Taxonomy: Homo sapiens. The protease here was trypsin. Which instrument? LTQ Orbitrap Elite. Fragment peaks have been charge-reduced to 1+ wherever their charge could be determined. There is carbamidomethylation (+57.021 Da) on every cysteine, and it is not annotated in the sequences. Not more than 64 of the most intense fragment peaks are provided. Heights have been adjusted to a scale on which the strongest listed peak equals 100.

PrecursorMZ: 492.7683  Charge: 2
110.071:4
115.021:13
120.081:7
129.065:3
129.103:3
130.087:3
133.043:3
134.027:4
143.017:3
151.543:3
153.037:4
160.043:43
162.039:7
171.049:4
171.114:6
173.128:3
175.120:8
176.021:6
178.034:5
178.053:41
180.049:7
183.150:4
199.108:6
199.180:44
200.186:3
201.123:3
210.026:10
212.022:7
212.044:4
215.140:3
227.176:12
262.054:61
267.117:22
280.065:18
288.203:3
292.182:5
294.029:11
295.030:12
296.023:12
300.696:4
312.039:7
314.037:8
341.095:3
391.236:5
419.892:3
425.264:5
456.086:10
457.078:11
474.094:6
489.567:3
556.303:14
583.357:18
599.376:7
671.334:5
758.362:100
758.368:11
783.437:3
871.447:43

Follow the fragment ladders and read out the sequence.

The precursor ion (m/z 492.7683, charge 2+) has a neutral mass of 983.522 Da.

y ladder as read from the C-terminus, with water plus a proton (19.018) as the base:
y1 175.120: +156.102 = R
y2 288.203: +113.083 = L/I
y3 425.264: +137.061 = H
y4 556.303: +131.039 = M
y5 671.334: +115.031 = D
y6 758.362: +87.028 = S
y7 871.447: +113.085 = L/I
From the last y ion up to MH+: 113.08 = L/I

matched_peptide = ILSDMHLR; calculated_mass = 983.522 Da. Note that the steps do not separate L from I.

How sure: 0.99
Annotation:
* 110.071 = imm. H
* 175.120 = y1
* 199.180 = a2
* 227.176 = b2
* 288.203 = y2
* 425.264 = y3
* 556.303 = y4
* 671.334 = y5
* 758.362 = y6
* 871.447 = y7